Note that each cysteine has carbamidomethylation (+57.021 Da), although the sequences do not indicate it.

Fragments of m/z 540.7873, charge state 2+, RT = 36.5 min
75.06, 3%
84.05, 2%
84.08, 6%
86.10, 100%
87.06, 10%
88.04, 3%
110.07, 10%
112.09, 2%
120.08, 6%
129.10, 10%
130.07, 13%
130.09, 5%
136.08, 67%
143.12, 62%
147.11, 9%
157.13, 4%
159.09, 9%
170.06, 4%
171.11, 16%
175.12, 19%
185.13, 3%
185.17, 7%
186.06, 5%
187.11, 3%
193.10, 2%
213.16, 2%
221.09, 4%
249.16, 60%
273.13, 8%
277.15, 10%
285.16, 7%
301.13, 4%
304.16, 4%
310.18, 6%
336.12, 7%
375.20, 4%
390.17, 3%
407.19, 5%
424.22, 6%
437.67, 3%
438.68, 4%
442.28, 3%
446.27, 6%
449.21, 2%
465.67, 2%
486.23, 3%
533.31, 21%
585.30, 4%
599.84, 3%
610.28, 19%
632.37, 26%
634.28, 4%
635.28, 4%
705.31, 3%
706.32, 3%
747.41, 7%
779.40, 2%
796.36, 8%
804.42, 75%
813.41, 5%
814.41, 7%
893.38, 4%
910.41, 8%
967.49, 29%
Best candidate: IYGDVSGLTR, almost certain
Elemental formula: C47H77N13O16
Mass error: -1.0 ppm
Backbone bonds with an ion: 7 of 9
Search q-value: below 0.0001
Protein: Acetoacetate decarboxylase (FRAAL3130, Q0RL31)
Position in protein: 119-128
Protein's organism: Frankia alni
Measured neutral mass: 1079.560 Da
Annotation:
86.10  Imm-L/I
804.42  y8
136.08  Imm-Y
249.16  a2
967.49  y9
632.37  y6
533.31  y5
175.12  y1
277.15  b2
336.12  YGD internal
747.41  y7
446.27  y4
221.09  YG internal
187.11  VS internal
88.04  Imm-D
193.10  YG-CO internal
449.21  b4
112.09  Imm-R-NH3
Probable second peptide in the scan: GINWADNYK (2+, m/z 540.76): y1 147.11, b2 171.11, b3 285.16, y2 310.18, y3 424.22, y5 610.28, y6 796.36, y7 910.41

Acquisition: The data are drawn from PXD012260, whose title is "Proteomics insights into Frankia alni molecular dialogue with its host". Sample source (organism): Frankia alni ACN14a. Proteins were subjected to digestion with trypsin. Analysis was carried out on Q Exactive.